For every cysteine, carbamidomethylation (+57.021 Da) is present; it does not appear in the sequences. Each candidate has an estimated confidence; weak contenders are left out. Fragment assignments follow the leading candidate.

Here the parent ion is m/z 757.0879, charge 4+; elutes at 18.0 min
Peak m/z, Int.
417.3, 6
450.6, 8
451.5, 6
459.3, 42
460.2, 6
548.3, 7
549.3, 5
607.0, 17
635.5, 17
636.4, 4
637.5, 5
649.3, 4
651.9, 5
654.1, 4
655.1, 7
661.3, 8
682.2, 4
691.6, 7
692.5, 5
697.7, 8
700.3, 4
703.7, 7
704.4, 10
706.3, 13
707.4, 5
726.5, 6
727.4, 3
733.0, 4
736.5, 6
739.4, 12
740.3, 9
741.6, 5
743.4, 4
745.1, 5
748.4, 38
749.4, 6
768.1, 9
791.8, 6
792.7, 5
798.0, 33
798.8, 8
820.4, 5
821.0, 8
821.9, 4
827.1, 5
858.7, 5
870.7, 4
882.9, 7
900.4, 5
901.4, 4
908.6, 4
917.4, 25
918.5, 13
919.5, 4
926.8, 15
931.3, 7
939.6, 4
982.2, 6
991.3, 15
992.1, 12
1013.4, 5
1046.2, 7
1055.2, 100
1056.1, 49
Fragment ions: 417.3 = y3+ | 548.3 = y4+ | 635.5 = y5+ | 706.3 = y6+ | 820.4 = y7+ | 917.4 = y8+ | 459.3 = y8++ | 991.3 = b18++ | 1055.2 = b19++ | 798.0 = b22+++ | 926.8 = b17++ or y25+++ | 636.4 = y5+ 13C | 707.4 = y6+ 13C | 918.5 = y8+ 13C
Peptide candidates:
#1 TFTDSHGNTYTVHTTTSEQPNASMNQR, 0.90
PTMs: none
Precursor mass error: -1.4 ppm
Explained intensity: 44%
Bond coverage: 7 of 26
From protein: Chaperone protein DNAJ, putative (Tb11.03.0110, Q387E9)
Organism: Trypanosoma brucei
Observed mass: 3024.322 Da

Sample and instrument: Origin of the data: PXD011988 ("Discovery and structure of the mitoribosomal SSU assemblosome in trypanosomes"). The biological material was derived from Trypanosoma brucei brucei TREU927. Sample conditions: strain: TREU927; material: affinity-purified mitoribosomal small subunit assembly intermediate. Proteins were digested with trypsin. Acquired on LTQ Orbitrap Elite. Low-resolution MS/MS; allow 0.5 m/z on fragment masses.